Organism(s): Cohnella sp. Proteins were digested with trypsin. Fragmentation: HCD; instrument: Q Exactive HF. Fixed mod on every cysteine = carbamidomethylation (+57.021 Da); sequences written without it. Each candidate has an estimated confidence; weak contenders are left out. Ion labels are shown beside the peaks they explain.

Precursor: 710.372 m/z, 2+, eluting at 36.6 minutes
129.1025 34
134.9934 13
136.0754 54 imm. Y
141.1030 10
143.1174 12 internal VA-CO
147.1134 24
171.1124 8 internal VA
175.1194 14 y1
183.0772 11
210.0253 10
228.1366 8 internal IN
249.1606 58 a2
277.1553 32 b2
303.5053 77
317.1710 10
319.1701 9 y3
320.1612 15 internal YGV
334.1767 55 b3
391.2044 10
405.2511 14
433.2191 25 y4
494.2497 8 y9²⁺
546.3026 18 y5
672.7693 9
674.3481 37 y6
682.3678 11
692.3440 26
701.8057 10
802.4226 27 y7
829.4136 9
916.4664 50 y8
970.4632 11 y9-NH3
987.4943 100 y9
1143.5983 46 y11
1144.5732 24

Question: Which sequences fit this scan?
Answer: IYGVANQQINGSR
Match probability: 99%
Also possible: none in contention

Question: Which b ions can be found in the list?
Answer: b2 and b3.

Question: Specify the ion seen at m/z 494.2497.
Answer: The signal at m/z 494.2497 corresponds to y9²⁺, namely the last 9 residues (ANQQINGSR), charge 2+.

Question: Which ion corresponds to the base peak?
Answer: Peak at m/z 987.4943, assigned y9: the last 9 residues (ANQQINGSR), charge 1+.